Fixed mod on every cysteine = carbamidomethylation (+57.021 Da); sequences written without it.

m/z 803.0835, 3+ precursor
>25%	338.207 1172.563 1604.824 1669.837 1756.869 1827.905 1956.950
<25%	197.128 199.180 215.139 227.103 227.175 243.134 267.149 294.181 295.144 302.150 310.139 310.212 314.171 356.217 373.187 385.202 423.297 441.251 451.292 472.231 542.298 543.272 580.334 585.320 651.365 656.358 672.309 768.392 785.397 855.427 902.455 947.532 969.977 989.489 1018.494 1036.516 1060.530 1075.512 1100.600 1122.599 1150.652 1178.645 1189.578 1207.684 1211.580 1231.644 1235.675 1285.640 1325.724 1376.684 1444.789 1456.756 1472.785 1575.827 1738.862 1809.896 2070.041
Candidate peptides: {"[Gln->pyro-Glu]-QLIIEASPMRLPGYSPETFFK": "99%"}
Modified residues: cyclisation to pyroglutamate on the N-terminus; Formula: C113H171N25O31S; Calculated mass: 2406.2294 Da; Bonds covered: 14 of 20; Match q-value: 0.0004; Source protein: Vitellogenin (NEMVEDRAFT_v1g205229, A7S177); Protein positions: 1163-1183; Organism: Nematostella vectensis; Neutral mass: 2406.229 Da; Residues the ladder does not order: Q1-I3, P8-R10, P16-E17, F20-K21
Peak assignments: 197.128 -> a2 | 199.180 -> LI-CO internal | 215.139 -> IE-CO internal | 227.103 -> PE internal | 227.175 -> LI internal | 243.134 -> IE internal | 267.149 -> FF-CO internal | 294.181 -> y2 | 295.144 -> FF internal | 310.212 -> a3 | 314.171 -> IEA internal | 338.207 -> b3 | 356.217 -> IIE internal | 385.202 -> PMR internal | 423.297 -> a4 | 441.251 -> y3 | 451.292 -> b4 | 472.231 -> SPMR internal | 542.298 -> y4 | 580.334 -> b5 | 651.365 -> b6 | 768.392 -> y6 | 855.427 -> y7 | 969.977 -> y17-H2O^2 | 1018.494 -> y8 | 1075.512 -> y9 | 1122.599 -> b10 | 1172.563 -> y10 | 1207.684 -> a11 | 1235.675 -> b11 | 1285.640 -> y11 | 1669.837 -> y14 | 1738.862 -> y15-H2O | 1756.869 -> y15 | 1809.896 -> y16-H2O | 1827.905 -> y16 | 1956.950 -> y17 | 2070.041 -> y18

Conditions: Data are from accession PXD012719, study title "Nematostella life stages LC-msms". Sample from Nematostella vectensis. Proteins were digested with trypsin. The instrument used was Q Exactive. Charge deconvolution was applied to those fragments whose charge was readable.